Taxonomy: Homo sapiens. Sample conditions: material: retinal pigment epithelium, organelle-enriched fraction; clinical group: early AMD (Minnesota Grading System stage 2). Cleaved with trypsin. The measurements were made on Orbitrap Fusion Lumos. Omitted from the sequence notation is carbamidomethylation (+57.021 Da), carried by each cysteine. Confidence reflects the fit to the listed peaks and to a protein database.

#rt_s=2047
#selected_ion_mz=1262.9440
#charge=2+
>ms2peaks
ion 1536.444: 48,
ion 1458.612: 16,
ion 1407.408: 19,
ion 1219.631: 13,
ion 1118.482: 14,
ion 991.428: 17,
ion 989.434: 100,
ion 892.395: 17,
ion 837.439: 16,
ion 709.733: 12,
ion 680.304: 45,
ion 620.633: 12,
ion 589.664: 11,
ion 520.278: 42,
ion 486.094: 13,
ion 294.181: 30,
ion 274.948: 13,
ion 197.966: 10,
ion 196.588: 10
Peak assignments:
294.181  y2
520.278  y4
680.304  y5
892.395  y7
989.434  y8
1118.482  y9
1407.408  b12
1536.444  b13
Suggested sequence: CDTEDDCGDHSDEPPDCPEFK
Assignment confidence: probable
Modifications: only the fixed ones | Monoisotopic mass: 2523.8737 Da | Precursor error: -0.1 ppm | Intensity explained: 69% | Cleavages seen: 6 of 20 | Protein: Prolow-density lipoprotein receptor-related protein 1 (LRP1, Q07954) | Residues: 3353-3373 | Species: Homo sapiens | Residues whose order the peaks leave open: C1-D12, P15-D16, P18-E19, F20-K21